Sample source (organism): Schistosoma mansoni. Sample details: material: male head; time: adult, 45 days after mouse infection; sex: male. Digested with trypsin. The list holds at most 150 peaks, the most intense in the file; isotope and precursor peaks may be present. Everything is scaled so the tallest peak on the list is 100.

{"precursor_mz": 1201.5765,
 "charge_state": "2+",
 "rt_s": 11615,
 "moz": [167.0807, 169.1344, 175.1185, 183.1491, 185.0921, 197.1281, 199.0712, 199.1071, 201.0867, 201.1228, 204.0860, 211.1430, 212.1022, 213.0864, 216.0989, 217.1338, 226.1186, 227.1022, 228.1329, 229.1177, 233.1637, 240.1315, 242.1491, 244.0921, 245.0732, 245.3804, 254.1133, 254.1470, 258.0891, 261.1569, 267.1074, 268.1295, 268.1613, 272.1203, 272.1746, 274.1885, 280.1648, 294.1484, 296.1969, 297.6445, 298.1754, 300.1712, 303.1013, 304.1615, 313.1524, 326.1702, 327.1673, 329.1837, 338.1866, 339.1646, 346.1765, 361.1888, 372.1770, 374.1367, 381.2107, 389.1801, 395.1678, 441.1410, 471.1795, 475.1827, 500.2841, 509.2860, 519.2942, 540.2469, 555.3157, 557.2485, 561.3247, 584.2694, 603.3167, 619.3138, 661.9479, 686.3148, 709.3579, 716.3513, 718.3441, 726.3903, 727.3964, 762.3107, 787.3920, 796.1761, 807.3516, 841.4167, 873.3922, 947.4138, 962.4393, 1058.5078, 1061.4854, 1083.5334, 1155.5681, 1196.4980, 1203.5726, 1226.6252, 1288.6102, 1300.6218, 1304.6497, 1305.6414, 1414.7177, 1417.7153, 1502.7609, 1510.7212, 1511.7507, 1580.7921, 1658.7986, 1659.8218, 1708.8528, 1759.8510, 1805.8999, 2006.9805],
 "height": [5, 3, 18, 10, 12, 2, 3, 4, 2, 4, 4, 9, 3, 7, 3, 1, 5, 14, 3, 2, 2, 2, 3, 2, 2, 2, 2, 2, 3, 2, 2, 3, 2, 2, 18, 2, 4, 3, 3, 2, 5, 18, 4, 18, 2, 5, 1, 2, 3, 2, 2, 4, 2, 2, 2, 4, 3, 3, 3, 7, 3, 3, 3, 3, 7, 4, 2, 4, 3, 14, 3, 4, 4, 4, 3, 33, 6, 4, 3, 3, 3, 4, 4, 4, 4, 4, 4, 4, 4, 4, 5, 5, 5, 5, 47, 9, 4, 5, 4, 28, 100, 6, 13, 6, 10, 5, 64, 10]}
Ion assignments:
175.1185 y1 +R
338.1866 y2 +Y
726.3903 y5 +QFL
841.4167 y6 +D
1083.5334 y8 +EI
1510.7212 y13
557.2485 b6
709.3579 y5-NH3
727.3964 y5 M+1
Match: GSDSPLSTFPSTAAEIDQFLYR [0.90]
PTMs: none | Elemental formula: C107H160N26O37 | Calculated monoisotopic mass: 2401.1438 Da | Precursor mass error: -2.2 ppm | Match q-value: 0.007 | From protein: Ubiquinone biosynthesis protein (A0A3Q0KEM3) | Neutral mass: 2401.138 Da